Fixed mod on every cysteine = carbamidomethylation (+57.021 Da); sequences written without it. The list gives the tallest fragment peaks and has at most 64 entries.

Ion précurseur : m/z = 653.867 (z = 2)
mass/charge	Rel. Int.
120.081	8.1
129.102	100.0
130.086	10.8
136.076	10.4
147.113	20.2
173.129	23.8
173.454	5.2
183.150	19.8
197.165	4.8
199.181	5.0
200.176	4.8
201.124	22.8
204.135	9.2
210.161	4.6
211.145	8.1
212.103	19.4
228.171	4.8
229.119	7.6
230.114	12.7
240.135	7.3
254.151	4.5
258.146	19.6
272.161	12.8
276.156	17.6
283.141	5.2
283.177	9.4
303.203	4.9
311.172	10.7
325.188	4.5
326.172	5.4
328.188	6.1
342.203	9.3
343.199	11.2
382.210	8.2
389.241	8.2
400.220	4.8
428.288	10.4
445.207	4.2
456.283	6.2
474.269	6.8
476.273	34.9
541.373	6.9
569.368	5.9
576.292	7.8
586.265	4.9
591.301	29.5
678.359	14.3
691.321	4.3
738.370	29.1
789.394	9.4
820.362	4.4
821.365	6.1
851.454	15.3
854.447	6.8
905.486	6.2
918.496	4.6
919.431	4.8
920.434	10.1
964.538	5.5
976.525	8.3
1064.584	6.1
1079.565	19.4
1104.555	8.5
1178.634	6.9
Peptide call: KVDIIFDSIEK, very strong, 99%
Elemental formula: C60H99N13O19; Protein: DNA-binding protein HU (hup, D5RDR6); Position in protein: 25-35; Measured neutral mass: 1305.719 Da; Residues whose order the peaks leave open: none
Fragment matches:
F immonium 120.081
y1-H2O 129.102
y1-NH3 130.086
y1 147.113
a2 200.176
b2-H2O 210.161
b2-NH3 211.145
b2 228.171
y2-H2O 258.146
y2 276.156
b3-H2O 325.188
b3-NH3 326.172
VDI internal 328.188
DII internal 342.203
b3 343.199
y3 389.241
a4 428.288
b4 456.283
y4 476.273
a5 541.373
b5 569.368
y5 591.301
y6 738.370
y7 851.454
b8 918.496
y8 964.538
y9 1079.565
y10 1178.634
Looks chimeric with: GATVAVQGFGNVGK (2+, m/z 652.85): y2 204.135, b3 230.114, y3 303.203, b5 400.220, y5 474.269, y7 678.359, y9 905.486, y10 976.525

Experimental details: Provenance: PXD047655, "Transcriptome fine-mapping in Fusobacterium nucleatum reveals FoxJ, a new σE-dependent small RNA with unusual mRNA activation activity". The sample derives from Fusobacterium nucleatum subsp. nucleatum ATCC 23726. The sample: strain: ATCC 23726; material: cells; genome: NZ_CP028109.1. Enzyme: trypsin. These are HCD spectra acquired on Orbitrap Fusion.